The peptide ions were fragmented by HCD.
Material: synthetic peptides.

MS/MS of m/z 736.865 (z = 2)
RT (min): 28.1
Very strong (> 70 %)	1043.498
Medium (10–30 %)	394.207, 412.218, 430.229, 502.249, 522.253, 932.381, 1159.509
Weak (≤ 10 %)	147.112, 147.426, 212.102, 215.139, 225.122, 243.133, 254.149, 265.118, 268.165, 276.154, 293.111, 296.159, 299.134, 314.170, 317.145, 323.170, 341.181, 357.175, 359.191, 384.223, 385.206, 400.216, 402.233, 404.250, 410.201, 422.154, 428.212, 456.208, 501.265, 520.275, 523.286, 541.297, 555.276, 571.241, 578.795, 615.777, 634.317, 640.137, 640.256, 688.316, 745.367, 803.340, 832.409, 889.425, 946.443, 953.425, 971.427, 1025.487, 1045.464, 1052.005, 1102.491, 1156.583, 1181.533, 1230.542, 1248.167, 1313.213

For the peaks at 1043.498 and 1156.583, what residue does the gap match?
gap=113.085; residue=leucine or isoleucine (L/I); residue mass=113.084

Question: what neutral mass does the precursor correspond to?
Computed: 1471.715 Da. Method: (m/z − 1.00728) × 2.

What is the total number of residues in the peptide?
Residues: 16.

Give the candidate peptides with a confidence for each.
1) ASASLPGGSPEDGSLK: 99%

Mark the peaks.
* 147.112 = y1
* 212.102 = b3-H2O
* 268.165 = LPG internal
* 299.134 = b4-H2O
* 317.145 = b4
* 359.191 = SASL internal
* 402.233 = a5
* 404.250 = y4
* 412.218 = b5-H2O
* 430.229 = b5
* 501.265 = y5-H2O
* 502.249 = y5-NH3
* 522.253 = y11++
* 578.795 = y12++
* 745.367 = y7
* 832.409 = y8
* 889.425 = y9
* 946.443 = y10
* 1025.487 = y11-H2O
* 1043.498 = y11
* 1156.583 = y12

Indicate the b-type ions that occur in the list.
b4 and b5.

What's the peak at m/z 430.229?
You are looking at b5 at m/z 430.229, which corresponds to the first 5 residues (ASASL), charge 1+.

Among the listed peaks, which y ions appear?
y1, y4, y7, y8, y9, y10, y11 and y12.